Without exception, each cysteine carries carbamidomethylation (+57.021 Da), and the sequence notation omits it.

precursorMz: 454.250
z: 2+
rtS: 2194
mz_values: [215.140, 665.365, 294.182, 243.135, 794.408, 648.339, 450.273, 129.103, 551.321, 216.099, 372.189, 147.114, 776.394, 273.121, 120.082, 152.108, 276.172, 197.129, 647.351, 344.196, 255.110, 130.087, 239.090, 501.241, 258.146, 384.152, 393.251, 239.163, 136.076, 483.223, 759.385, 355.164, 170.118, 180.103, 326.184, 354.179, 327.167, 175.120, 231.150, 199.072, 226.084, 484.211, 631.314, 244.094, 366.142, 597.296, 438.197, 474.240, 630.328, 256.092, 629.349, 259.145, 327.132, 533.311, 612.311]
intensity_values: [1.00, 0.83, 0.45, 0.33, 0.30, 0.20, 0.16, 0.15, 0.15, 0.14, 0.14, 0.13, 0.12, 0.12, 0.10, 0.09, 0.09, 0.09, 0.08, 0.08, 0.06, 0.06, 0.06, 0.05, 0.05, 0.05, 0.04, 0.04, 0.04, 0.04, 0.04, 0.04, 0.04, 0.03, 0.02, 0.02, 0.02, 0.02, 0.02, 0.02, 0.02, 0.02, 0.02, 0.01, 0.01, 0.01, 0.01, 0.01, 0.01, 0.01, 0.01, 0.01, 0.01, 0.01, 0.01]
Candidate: LENTGVFK (high, 99%)
Modified residues: none; Monoisotopic mass: 906.4811 Da; Explained intensity: 84%; Bonds covered: 7 of 7; Protein: Alpha-protein kinase 1 (ALPK1, Q96QP1); Residues: 996-1003; Taxon: Homo sapiens; Measured neutral mass: 906.485 Da; Order not shown by the fragments: none
Assignments: imm F (120.082), y1-H2O (129.103), y1-NH3 (130.087), y1 (147.114), a2 (215.140), internal-NT (216.099), internal-EN-H2O (226.084), b2 (243.135), internal-EN (244.094), internal-NTG-H2O (255.110), internal-TGV (258.146), internal-NTG (273.121), y2-H2O (276.172), y2 (294.182), internal-NTGV (372.189), y3 (393.251), y4 (450.273), y5-H2O (533.311), y5 (551.321), b6-NH3 (597.296), y6-H2O (647.351), y6-NH3 (648.339), y6 (665.365), y7-H2O (776.394), y7 (794.408)

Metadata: The sample originates from Homo sapiens. Digestion of the proteins employed trypsin. MS2 fragmentation method: HCD.